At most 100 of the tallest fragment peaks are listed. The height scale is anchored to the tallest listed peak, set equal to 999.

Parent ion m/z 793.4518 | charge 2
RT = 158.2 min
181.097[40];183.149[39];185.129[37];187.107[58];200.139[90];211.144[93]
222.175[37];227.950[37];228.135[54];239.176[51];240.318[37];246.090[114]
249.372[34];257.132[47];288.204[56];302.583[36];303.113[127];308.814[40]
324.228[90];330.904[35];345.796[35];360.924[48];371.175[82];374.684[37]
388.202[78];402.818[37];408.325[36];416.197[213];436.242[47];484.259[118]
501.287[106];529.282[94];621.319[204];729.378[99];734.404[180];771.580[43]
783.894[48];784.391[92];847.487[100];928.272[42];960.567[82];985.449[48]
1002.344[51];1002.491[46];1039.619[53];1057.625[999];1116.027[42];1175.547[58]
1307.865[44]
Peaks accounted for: internal IP-CO = 183.149; internal NI-CO = 200.139; internal IP = 211.144; internal NI = 228.135; internal MN = 246.090; internal GMN = 303.113; internal IPL = 324.228; a4 = 388.202; b4 = 416.197; y4 = 436.242; a5 = 501.287; b5 = 529.282; y7 = 621.319; y8 = 734.404; y9 = 847.487; y10 = 960.567; y11-H2O = 1039.619; y11 = 1057.625
Sequences that fit:
#1 LGMNIPLIIGGATTSK - good
Mods: none; Explained intensity: 64%; Backbone bonds with an ion: 7 of 15; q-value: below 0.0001; Protein: Methionine synthase (metH, Q8KBD1); Species: Chlorobaculum tepidum; Order not fixed by the main ion series: L1-N4, G10-A12, T13-K16

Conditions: Origin (species): Chlorobaculum tepidum TLS. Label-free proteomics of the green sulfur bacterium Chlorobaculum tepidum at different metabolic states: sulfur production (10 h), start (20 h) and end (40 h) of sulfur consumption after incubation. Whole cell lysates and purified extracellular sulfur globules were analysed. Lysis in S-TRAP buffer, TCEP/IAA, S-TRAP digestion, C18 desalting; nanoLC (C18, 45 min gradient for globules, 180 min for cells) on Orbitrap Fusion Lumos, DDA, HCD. Conditions of this sample: material: whole cell lysate; time: 40 hours post incubation. Protein digestion was performed with trypsin. Frag. method: HCD.